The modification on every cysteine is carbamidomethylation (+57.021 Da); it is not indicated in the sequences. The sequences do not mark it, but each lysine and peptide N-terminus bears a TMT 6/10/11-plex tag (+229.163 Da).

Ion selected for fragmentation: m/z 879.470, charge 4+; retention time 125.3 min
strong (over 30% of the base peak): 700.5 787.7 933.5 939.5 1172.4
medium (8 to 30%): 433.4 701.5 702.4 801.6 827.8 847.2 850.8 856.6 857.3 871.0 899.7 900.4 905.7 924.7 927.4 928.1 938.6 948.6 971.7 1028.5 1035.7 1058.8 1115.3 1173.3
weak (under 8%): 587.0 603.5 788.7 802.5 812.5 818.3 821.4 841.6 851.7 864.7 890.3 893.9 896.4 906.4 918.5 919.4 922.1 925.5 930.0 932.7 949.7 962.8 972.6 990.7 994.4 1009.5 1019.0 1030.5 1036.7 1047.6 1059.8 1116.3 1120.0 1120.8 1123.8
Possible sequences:
1) EMPDTGGLWKPASSAEINHSFTPGLGK - firm, 99%
Monoisotopic mass: 3513.8535 Da; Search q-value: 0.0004; Protein: Uncharacterized protein KIAA1671 (KIAA1671, Q9BY89); Position in protein: 1252-1278; Stretches of unproven order: E1-D4, T5-L8, W9-K10, P11-E16, G24-L25, G26-K27
What each peak is: y2 433.4, y4 603.5, y5 700.5, y6 801.6, y7 948.6, y8 1035.7, y17++ 971.7, y23+++ 938.6, b8 1030.5, b10++ 787.7, b16++ 1058.8, b17++ 1115.3, b18++ 1172.4, b19+++ 827.8, b20+++ 856.6, b22+++ 939.5, b25+++ 1028.5, y5 iso1 701.5, y6 iso1 802.5, y7 iso1 949.7, y8 iso1 1036.7

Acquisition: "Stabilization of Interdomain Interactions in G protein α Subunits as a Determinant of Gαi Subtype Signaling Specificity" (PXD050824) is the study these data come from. The origin of the sample is Homo sapiens. Digestion was done with trypsin. Setup: Orbitrap Fusion, CID. Fragment tolerance: 0.5 m/z.